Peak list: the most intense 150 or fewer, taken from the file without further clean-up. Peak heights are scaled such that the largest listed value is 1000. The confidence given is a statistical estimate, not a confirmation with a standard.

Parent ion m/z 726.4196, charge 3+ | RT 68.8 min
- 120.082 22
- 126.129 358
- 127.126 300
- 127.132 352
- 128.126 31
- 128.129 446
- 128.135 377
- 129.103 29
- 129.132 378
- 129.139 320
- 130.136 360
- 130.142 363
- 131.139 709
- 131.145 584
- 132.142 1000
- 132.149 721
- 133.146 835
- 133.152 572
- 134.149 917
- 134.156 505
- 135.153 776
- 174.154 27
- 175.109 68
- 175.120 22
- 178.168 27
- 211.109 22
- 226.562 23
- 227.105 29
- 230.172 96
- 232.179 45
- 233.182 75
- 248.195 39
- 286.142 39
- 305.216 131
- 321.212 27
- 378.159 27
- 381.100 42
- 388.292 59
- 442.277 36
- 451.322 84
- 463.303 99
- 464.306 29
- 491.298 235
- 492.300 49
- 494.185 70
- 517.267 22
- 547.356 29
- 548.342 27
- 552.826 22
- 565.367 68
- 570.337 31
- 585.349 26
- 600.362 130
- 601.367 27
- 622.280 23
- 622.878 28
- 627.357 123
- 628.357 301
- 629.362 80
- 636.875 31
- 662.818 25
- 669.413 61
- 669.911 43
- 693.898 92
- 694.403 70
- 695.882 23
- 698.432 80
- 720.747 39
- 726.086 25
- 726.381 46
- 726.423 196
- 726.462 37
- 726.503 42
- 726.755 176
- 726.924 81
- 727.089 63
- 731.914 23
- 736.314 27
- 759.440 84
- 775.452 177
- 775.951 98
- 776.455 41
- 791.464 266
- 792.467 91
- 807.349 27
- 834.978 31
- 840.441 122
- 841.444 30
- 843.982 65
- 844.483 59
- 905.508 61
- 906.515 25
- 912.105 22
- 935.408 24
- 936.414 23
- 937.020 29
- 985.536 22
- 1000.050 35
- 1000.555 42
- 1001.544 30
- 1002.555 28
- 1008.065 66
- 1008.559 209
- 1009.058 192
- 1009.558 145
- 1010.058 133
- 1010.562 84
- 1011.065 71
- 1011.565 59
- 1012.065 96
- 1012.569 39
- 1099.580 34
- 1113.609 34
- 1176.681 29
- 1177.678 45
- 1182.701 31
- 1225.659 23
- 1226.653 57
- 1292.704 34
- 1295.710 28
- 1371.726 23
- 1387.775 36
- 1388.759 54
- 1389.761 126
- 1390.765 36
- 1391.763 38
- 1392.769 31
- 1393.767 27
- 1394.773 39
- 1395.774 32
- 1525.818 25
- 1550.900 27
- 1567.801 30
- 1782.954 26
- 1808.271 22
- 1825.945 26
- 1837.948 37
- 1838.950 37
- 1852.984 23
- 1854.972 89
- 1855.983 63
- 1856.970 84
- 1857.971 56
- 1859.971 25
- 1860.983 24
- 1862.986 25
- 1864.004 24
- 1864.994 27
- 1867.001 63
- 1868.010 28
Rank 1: [TMTpro]-WHPDK[TMTpro]NPENK[TMTpro]
Confidence: high
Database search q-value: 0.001
Annotation: 126.129 = tag reporter, 127.126 = tag reporter, 127.132 = tag reporter, 128.126 = tag reporter, 128.129 = tag reporter, 128.135 = tag reporter, 129.132 = tag reporter, 129.139 = tag reporter, 130.136 = tag reporter, 130.142 = tag reporter, 131.139 = tag reporter, 131.145 = tag reporter, 132.142 = tag reporter, 132.149 = tag reporter, 133.146 = tag reporter, 133.152 = tag reporter, 134.149 = tag reporter, 134.156 = tag reporter, 135.153 = tag reporter, 305.216 = intact tag, 451.322 = y1, 463.303 = a1, 464.306 = a1 isotope, 491.298 = b1, 492.300 = b1 isotope, 547.356 = y2-H2O, 548.342 = y2-NH3, 565.367 = y2, 600.362 = a2, 601.367 = a2 isotope, 628.357 = b2, 629.362 = b2 isotope, 636.875 = b5++, 669.413 = y6++, 669.911 = y6++ isotope, 693.898 = b6++, 694.403 = b6++ isotope, 720.747 = p-NH3+++, 726.423 = p+++, 726.755 = p+++ isotope, 727.089 = p+++ 2nd isotope, 759.440 = internal PDK[TMTpro]N, 775.452 = y8++, 775.951 = y8++ isotope, 776.455 = y8++ 2nd isotope, 791.464 = y4, 792.467 = y4 isotope, 834.978 = y9-H2O++, 840.441 = b4, 841.444 = b4 isotope, 843.982 = y9++, 844.483 = y9++ isotope, 905.508 = y5, 906.515 = y5 isotope, 985.536 = internal PDK[TMTpro]NPE

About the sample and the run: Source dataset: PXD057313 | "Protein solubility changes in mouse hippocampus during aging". Species sampled: Mus musculus. For digestion, trypsin was used. These are HCD spectra acquired on Orbitrap Exploris 480.